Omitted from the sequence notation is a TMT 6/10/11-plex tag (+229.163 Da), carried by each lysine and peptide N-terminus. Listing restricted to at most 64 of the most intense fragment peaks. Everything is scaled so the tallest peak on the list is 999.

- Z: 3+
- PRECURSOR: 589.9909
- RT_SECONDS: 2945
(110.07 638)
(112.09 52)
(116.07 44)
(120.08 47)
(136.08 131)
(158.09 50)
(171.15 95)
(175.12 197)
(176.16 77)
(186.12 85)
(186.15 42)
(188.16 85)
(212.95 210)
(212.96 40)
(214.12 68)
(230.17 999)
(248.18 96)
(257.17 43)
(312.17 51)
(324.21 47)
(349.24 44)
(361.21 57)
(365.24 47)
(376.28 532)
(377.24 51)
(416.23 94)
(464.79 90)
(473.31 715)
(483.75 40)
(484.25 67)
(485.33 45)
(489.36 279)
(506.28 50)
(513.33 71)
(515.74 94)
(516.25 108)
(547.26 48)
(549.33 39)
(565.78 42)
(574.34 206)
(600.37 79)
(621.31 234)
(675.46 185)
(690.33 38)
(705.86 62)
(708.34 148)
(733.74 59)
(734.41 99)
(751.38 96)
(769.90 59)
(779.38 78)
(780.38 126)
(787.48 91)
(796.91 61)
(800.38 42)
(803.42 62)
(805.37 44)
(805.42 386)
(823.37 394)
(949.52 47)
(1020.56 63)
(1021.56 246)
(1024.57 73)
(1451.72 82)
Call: FEDSDNRSVLK
Chance of being right: 99%
Precursor error: -3.4 ppm | Backbone bonds with an ion: 8 of 10 | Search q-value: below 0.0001 | Protein's organism: Equus caballus
Ions assigned: 230.17 whole tag, 473.31 y6(2+), 376.28 y1, 823.37 b5, 489.36 y2, 621.31 b3, 574.34 y8(2+), 675.46 y4, 708.34 b4, 464.79 y6-NH3(2+), 112.09 immonium R-NH3, 377.24 b1, 506.28 b2, 547.26 b7(2+), 120.08 immonium F, 349.24 a1, 690.33 b4-H2O

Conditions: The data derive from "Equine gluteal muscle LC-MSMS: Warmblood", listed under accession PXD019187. The sample is from Equus caballus. Experimental condition: strain: Warmblood; material: gluteus medius muscle; mixed groups: myofibrillar myopathy and control horses in one TMT10 set; extract: RIPA buffer protein extract, tryptic peptides. The proteins underwent trypsin digestion. Acquired on Q Exactive HF.